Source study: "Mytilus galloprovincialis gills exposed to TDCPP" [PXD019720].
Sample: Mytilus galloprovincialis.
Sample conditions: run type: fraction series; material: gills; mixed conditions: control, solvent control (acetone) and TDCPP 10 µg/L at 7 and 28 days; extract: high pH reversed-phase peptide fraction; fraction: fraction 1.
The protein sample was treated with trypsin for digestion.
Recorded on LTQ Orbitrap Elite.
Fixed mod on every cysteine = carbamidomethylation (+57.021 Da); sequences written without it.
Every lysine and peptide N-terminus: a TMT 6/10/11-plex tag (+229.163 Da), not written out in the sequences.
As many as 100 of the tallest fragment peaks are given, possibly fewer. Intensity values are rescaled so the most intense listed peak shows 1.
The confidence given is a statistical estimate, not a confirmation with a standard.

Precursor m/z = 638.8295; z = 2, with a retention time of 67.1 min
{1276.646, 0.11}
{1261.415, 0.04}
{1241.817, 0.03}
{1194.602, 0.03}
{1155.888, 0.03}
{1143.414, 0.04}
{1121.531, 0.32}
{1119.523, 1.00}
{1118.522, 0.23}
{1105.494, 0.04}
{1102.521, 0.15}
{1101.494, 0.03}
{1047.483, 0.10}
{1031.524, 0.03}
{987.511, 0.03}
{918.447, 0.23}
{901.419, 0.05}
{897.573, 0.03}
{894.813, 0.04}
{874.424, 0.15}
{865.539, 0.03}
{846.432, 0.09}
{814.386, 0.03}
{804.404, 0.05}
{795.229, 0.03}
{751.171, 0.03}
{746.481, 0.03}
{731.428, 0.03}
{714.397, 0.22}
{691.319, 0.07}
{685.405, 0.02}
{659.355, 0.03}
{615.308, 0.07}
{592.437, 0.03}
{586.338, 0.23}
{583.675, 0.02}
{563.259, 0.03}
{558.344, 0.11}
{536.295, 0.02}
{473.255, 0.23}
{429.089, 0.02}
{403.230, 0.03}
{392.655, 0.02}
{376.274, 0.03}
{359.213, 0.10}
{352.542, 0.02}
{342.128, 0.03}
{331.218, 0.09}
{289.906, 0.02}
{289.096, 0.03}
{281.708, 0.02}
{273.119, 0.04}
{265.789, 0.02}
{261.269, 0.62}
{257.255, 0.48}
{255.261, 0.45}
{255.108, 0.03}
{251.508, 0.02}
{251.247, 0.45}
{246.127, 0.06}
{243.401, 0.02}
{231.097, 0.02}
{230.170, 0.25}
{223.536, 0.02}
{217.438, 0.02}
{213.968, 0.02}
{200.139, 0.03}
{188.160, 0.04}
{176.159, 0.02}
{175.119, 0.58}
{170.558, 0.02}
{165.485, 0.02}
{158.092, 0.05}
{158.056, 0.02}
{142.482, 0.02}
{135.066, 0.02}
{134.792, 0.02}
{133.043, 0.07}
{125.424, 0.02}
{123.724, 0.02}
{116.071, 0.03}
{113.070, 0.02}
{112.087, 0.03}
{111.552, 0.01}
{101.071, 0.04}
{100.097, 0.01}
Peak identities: 101.071 = immonium Q; 112.087 = immonium R-NH3; 133.043 = immonium C(cam); 158.092 = y1-NH3; 175.119 = y1; 230.170 = intact tag; 273.119 = y2-NH3; 331.218 = a1; 359.213 = b1; 403.230 = y3; 473.255 = b2; 558.344 = a3; 563.259 = y4; 586.338 = b3; 691.319 = y5; 714.397 = b4; 804.404 = y6; 846.432 = a5; 874.424 = b5; 901.419 = y7-NH3; 918.447 = y7; 987.511 = b6; 1276.646 = p
Assignment: ENIQCIDR
Match confidence: 0.99
Chemical formula: C49[13C]4H90N15[15N]O18S
Theoretical neutral mass: 1275.6444 Da
Error: +0.0 ppm
Intensity explained: 35%
Bond coverage: 7 of 7
Residues the ladder does not order: none